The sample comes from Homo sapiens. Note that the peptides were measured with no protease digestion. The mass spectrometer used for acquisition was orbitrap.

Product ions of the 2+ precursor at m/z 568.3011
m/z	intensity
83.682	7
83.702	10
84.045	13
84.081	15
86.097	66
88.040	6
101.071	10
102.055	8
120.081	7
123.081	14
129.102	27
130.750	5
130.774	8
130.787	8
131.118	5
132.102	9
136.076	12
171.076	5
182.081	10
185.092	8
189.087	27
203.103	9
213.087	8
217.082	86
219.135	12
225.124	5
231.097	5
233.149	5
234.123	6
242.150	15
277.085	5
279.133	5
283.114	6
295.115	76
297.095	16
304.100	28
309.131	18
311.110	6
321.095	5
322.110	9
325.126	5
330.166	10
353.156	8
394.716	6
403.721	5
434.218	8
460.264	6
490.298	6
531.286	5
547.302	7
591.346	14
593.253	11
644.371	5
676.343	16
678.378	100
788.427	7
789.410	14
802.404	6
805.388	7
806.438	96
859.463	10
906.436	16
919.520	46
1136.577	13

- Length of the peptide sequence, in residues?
  10 residues in total.

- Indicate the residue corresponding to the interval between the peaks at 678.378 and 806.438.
  Taking the difference yields 128.060, in agreement with glutamine (Q), residue mass 128.059.

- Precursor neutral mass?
  Mass (neutral) 1134.588 Da, computed as (m/z − 1.00728) × 2.

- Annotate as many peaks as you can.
  132.102 y1 | 233.149 y2 | 490.298 y4 | 591.346 y5 | 678.378 y6 | 806.438 y7 | 403.721 y7 2+ | 919.520 y8 | 460.264 y8 2+ | 217.082 b2 | 330.166 b3 | 802.404 b7 | 788.427 y7-H2O | 789.410 y7-NH3 | 394.716 y7-H2O 2+ | 189.087 a2 | 185.092 internal TT-H2O | 203.103 internal TT | 242.150 internal IQ | 84.045 E-H2O immonium | 86.097 L/I immonium | 101.071 Q immonium | 102.055 E immonium

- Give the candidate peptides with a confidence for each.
  SEIQSTRTTI [secure, 99%]

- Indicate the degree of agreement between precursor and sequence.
  Theory gives m/z 568.3013; the error is then -0.4 ppm.

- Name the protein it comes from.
  Adhesion G protein-coupled receptor L4 (ADGRL4, Q9HBW9), residues 453 to 462.